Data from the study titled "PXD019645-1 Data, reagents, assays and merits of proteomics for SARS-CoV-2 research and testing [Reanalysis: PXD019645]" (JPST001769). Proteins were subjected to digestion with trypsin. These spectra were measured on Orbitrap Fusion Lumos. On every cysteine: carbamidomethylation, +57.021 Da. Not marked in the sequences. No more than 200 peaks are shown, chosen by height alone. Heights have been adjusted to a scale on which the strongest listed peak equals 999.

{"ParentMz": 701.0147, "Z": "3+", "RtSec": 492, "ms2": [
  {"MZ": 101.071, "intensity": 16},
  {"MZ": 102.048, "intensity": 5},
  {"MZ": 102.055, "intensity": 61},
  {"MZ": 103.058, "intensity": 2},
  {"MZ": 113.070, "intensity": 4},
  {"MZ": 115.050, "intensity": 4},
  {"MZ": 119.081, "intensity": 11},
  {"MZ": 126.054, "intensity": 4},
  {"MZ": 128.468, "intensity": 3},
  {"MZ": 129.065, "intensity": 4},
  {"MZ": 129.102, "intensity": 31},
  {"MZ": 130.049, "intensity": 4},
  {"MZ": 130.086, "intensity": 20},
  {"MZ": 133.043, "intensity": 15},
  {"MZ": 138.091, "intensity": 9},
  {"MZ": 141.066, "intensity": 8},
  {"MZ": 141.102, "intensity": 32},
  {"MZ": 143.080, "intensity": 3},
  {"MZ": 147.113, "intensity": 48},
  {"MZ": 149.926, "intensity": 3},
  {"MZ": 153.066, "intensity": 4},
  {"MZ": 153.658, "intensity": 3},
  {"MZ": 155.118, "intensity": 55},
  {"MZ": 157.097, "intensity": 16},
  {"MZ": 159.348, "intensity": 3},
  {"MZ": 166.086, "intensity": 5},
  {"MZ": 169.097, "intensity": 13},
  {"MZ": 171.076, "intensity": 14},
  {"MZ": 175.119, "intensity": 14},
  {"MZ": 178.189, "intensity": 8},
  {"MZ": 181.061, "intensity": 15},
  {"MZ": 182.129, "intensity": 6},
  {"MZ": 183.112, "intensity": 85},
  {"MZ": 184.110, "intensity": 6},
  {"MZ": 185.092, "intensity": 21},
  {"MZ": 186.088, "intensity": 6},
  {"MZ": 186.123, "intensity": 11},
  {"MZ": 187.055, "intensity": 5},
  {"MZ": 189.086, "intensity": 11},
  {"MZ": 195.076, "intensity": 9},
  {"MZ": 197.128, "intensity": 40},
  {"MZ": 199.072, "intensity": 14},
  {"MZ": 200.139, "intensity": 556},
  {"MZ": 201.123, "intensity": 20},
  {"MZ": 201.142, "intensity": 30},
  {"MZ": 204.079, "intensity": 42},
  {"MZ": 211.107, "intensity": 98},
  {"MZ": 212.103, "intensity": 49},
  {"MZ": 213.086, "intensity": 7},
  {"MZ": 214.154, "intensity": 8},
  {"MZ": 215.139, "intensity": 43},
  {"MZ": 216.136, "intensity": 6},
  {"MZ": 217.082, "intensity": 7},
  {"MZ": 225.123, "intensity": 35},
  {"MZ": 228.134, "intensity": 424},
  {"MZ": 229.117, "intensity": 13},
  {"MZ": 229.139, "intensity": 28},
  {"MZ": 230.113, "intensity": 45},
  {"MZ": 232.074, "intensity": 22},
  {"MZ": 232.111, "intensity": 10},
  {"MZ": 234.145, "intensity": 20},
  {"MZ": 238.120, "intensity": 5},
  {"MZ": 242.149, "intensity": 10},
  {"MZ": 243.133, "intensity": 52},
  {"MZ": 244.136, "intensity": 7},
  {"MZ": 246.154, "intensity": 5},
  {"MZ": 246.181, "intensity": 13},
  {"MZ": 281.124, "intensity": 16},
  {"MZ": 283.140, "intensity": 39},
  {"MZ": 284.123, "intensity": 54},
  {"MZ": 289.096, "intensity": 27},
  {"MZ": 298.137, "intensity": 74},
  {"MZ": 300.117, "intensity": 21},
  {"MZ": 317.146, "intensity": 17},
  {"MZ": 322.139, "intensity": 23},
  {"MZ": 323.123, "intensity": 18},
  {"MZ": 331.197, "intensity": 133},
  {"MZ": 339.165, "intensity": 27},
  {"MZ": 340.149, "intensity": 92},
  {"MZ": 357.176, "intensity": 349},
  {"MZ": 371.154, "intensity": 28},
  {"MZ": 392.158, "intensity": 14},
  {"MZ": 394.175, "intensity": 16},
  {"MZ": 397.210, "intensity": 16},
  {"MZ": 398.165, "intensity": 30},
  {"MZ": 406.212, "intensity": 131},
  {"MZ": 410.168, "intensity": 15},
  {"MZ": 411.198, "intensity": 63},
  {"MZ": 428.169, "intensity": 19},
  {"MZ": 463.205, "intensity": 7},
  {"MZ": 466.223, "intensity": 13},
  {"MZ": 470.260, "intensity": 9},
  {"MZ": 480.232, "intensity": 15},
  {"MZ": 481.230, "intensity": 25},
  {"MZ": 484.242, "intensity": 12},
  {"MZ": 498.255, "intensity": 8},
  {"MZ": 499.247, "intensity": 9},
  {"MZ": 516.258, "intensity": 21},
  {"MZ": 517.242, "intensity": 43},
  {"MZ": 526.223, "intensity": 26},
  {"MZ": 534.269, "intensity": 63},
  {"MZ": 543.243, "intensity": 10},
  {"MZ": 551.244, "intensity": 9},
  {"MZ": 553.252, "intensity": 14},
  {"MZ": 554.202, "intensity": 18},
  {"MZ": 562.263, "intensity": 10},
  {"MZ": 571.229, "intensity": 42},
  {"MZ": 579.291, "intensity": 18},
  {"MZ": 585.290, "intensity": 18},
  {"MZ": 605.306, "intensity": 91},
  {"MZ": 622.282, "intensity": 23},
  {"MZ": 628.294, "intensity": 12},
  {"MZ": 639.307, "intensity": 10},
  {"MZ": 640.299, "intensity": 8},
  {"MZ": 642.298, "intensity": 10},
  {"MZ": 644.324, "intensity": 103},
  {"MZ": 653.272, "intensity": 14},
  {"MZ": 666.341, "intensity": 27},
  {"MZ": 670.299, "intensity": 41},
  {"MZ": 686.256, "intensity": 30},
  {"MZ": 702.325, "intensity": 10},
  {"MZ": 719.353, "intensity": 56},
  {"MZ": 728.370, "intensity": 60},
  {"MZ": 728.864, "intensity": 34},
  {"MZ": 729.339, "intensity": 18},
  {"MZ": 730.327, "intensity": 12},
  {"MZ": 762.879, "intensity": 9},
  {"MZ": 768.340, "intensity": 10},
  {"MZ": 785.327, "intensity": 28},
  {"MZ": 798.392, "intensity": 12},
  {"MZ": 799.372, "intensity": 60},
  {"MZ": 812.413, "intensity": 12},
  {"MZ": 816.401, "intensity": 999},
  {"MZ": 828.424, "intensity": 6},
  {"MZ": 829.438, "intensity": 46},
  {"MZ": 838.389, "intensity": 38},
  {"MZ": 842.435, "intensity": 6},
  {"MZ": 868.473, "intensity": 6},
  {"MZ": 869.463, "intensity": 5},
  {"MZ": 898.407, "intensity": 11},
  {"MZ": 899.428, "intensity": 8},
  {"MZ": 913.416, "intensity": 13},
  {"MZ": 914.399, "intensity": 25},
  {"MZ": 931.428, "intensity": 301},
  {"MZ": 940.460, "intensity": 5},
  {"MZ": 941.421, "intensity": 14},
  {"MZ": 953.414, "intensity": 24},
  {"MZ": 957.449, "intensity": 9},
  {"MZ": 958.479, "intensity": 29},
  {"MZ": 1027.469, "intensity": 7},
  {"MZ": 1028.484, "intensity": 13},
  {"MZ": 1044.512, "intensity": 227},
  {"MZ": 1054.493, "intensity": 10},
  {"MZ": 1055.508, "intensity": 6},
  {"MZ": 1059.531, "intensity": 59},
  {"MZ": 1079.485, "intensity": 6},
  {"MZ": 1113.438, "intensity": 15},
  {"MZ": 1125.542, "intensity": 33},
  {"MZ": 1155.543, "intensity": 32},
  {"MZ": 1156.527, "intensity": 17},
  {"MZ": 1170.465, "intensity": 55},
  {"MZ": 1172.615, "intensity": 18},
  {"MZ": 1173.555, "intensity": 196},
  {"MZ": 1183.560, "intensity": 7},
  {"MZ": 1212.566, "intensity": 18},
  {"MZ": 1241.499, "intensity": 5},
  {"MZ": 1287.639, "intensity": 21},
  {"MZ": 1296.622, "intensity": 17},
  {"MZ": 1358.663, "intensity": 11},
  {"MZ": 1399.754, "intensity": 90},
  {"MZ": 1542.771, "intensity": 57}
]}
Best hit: ESTQLSPADLTEGKPTDPSK
Reliability: 99%
Molecular formula: C88H145N23O36
Bond coverage: 12 of 19
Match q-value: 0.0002
Residues whose order the peaks leave open: E1-S2, T3-L5, P7-A8, G13-K14, P15-D17
Peak assignments: [(101.071, "imm. Q"), (102.055, "a1"), (103.058, "a1 13C"), (129.102, "y1-H2O"), (130.086, "y1-NH3"), (147.113, "y1"), (157.097, "y3-H2O^2"), (189.086, "a2"), (199.072, "b2-H2O"), (216.136, "y2-H2O"), (217.082, "b2"), (234.145, "y2"), (300.117, "b3-H2O"), (331.197, "y3"), (628.294, "b6-H2O"), (644.324, "y6"), (728.370, "y14^2"), (762.879, "y15-H2O^2"), (812.413, "y8-NH3"), (829.438, "y8"), (958.479, "y9"), (1059.531, "y10"), (1125.542, "b11-H2O"), (1172.615, "y11"), (1287.639, "y12"), (1542.771, "y15")]